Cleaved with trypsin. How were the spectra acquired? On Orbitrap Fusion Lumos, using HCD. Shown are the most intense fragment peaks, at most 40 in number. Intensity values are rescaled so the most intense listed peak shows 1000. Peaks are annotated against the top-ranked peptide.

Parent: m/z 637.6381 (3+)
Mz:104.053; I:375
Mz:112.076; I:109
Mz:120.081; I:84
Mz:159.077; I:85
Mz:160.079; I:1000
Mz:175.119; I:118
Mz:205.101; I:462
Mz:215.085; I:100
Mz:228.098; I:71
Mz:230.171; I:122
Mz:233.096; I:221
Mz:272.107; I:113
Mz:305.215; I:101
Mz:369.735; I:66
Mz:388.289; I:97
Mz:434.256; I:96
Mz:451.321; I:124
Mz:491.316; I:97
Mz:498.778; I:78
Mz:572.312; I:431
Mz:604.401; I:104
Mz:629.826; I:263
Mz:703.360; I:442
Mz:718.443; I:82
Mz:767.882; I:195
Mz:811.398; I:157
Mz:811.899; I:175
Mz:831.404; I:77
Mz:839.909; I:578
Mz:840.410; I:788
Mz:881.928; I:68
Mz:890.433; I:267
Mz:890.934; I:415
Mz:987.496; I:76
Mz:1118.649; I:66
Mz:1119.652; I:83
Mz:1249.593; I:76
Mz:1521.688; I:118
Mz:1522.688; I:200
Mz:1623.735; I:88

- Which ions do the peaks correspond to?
  104.05 = Imm-M, 120.08 = Imm-F, 159.08 = internal TG, 175.12 = y(1), 205.10 = a(2), 215.09 = b(2)-H2O, 233.10 = b(2), 272.11 = b(3)-H2O, 305.22 = cleaved tag, 369.74 = y(3)(2+), 434.26 = y(4)(2+), 498.78 = y(5)(2+), 572.31 = y(6)(2+), 629.83 = y(7)(2+), 703.36 = y(8)(2+), 767.88 = y(9)(2+), 811.40 = y(10)(2+), 811.90 = y(10)(2+) isotope, 839.91 = y(11)(2+), 840.41 = y(11)(2+) isotope, 890.43 = y(12)(2+), 890.93 = y(12)(2+) isotope

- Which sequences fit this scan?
  MTGSEFDFEEMK(tmtpro)R, probability 0.99